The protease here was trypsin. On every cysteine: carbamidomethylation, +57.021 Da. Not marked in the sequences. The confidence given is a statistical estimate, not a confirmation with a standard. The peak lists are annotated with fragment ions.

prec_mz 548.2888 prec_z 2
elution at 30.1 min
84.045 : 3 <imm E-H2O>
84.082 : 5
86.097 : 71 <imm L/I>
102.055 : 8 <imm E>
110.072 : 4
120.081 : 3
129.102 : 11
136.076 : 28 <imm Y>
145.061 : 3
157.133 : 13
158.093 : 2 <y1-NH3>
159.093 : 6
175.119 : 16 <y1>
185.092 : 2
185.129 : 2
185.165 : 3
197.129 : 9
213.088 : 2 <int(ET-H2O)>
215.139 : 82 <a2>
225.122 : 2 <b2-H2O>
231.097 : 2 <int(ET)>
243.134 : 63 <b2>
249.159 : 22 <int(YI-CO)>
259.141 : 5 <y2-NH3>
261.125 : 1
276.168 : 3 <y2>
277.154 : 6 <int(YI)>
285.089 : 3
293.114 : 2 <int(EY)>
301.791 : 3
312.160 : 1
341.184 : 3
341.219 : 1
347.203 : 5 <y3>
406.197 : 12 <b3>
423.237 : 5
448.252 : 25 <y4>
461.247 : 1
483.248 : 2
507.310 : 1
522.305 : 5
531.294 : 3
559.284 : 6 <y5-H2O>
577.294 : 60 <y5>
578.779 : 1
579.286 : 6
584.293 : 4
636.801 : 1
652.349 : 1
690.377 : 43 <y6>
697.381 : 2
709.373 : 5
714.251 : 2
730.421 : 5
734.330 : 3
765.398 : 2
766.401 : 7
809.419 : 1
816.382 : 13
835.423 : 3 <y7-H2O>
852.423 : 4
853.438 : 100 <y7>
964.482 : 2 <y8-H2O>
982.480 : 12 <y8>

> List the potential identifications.
LEYIETATR (almost certain)

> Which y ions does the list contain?
y1, y2, y3, y4, y5, y6, y7 and y8.